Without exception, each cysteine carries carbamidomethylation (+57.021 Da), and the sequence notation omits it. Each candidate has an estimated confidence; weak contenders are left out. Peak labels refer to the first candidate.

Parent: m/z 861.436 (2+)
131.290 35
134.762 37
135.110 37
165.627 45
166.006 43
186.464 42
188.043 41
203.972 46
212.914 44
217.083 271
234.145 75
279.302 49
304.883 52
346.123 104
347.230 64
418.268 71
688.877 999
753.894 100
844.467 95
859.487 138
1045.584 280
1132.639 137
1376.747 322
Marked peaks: 234.145: y2 +SK | 347.230: y3 +L | 418.268: y4 +A | 859.487: y8 | 1045.584: y10 +SV | 1132.639: y11 +S | 1376.747: y13 +PF | 688.877: y13²⁺ | 217.083: b2 +SE | 346.123: b3 +E
Sequences that fit:
- SEEPFSSVEIQAALSK (near certain, 99%)
Modifications: none
Share of listed intensity explained: 79%
Order not shown by the fragments: S1-E2, P4-F5, S7-V8, E9-A12, S15-K16

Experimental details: organism=Homo sapiens. For these spectra the fragmentation method was HCD.